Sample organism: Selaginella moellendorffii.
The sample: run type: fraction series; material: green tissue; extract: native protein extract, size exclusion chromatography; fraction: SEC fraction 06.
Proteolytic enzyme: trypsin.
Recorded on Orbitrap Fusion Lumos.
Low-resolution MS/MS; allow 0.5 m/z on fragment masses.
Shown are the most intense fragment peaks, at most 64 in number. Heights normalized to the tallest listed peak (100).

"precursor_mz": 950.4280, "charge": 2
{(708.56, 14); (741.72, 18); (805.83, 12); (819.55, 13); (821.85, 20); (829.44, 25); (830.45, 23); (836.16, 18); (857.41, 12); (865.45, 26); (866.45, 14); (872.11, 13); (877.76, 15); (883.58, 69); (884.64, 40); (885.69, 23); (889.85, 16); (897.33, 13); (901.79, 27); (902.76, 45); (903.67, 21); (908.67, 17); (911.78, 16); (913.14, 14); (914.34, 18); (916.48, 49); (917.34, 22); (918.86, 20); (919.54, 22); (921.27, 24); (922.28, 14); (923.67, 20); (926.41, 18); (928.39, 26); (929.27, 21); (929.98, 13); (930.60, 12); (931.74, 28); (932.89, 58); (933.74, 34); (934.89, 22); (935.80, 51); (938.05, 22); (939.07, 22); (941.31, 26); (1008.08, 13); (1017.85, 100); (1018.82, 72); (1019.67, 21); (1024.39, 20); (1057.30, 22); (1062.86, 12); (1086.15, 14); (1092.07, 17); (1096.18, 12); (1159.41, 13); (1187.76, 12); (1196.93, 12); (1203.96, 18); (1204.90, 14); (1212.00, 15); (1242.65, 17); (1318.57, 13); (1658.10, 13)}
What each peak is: 1017.85 is y10 | 1318.57 is y13 | 883.58 is b8 | 865.45 is b8-H2O | 941.31 is parent-H2O(2+) | 866.45 is b8-H2O iso1 | 884.64 is b8 iso1 | 1018.82 is y10 iso1
Candidates, best first: {"FAEM[Oxidation]SDGEPGGFSLQSKP": "60%"}
Neutral mass: 1898.841 Da